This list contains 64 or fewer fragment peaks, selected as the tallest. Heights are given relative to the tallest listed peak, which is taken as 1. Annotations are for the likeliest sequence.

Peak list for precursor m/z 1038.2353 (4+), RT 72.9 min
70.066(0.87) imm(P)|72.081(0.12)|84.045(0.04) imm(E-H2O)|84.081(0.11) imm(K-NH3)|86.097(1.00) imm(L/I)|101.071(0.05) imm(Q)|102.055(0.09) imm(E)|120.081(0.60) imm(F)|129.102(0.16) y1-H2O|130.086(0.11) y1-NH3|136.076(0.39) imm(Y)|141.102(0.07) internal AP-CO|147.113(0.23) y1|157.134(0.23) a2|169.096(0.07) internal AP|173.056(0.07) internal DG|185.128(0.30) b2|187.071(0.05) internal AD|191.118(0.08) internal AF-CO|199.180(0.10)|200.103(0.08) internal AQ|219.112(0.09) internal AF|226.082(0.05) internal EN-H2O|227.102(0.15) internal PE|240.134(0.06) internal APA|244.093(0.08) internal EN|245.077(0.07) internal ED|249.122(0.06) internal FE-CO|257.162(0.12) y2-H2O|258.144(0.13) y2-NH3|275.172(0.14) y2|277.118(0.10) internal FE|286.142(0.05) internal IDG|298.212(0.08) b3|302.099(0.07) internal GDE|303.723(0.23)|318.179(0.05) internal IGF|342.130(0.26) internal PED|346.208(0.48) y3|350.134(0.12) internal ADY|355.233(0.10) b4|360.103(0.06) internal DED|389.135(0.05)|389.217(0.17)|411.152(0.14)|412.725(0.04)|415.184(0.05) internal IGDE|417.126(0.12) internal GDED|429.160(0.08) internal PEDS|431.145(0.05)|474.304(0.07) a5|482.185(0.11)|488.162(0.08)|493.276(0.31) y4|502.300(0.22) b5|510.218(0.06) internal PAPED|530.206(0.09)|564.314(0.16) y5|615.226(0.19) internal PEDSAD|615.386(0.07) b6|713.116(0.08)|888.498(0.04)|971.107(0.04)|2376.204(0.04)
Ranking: {"AIIGFIDGTEAPAPEDSADYALIGDEDAAFENGSYAFAQK": 0.90}
Mods: none
Precursor mass error: +2.6 ppm
Cleavages seen: 10 of 39
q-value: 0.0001
Precursor neutral mass: 4148.912 Da

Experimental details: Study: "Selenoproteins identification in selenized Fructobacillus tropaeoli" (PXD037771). Derived from Fructobacillus tropaeoli. Recorded for this sample: strain: CRL 2034; material: cell-free extract; medium: MRSf; time: 24 h growth; extract: size-exclusion chromatography selenium peak fraction, trypsin digest. The peptides come from proteins digested with trypsin. The measurements used Q Exactive HF as the mass spectrometer and HCD for fragmentation.